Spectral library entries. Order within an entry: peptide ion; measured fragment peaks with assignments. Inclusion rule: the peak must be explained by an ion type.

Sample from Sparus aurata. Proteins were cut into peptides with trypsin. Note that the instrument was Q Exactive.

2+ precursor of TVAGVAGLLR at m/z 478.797
1. 72.081;2263 = immonium V
2. 74.061;718 = a1
3. 86.097;8280 = immonium L/I
4. 158.092;198 = y1-NH3
5. 173.128;9999 = a2
6. 175.119;1450 = y1
7. 183.112;535 = b2-H2O
8. 199.180;428 = int(LL-CO)
9. 201.123;3784 = b2
10. 227.175;336 = int(LL)
11. 228.134;815 = int(VAG)
12. 242.149;233 = int(AGL)
13. 288.202;506 = y2
14. 341.218;315 = int(VAGL)
15. 401.286;459 = y3
16. 529.344;682 = y5
17. 739.444;205 = y8-NH3
18. 756.470;4155 = y8
Estimated confidence: very strong, 99%

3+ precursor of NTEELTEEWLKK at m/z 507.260
1. 129.102;9999 = y1-H2O
2. 130.086;3845 = y1-NH3
3. 147.112;6601 = y1
4. 159.091;4112 = immonium W
5. 188.102;3308 = a2
6. 198.086;968 = b2-H2O
7. 216.097;2282 = b2
8. 275.206;4106 = y2
9. 343.203;1190 = y5-H2O++
10. 360.138;2162 = int(TEE)
11. 388.290;2467 = y3
12. 407.724;1115 = y6-H2O++
13. 456.170;1217 = b4-H2O
14. 467.254;2917 = y7++
15. 523.795;1900 = y8++
16. 574.368;3647 = y4
17. 579.311;2360 = y9-H2O++
18. 588.316;1328 = y9++
19. 643.832;1484 = y10-H2O++
20. 703.410;3248 = y5
21. 832.452;3390 = y6
22. 933.499;4278 = y7
23. 1046.584;1424 = y8
Estimated confidence: very strong, 99%

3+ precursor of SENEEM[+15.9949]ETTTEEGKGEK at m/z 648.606
1. 147.113;1715 = y1
2. 189.088;9999 = a2
3. 217.083;8133 = b2
4. 333.179;2927 = y3
5. 518.296;2107 = y5
6. 776.382;2581 = y7
7. 877.428;3304 = y8
8. 978.478;3193 = y9
9. 1079.524;3734 = y10
Estimated confidence: very strong, 99%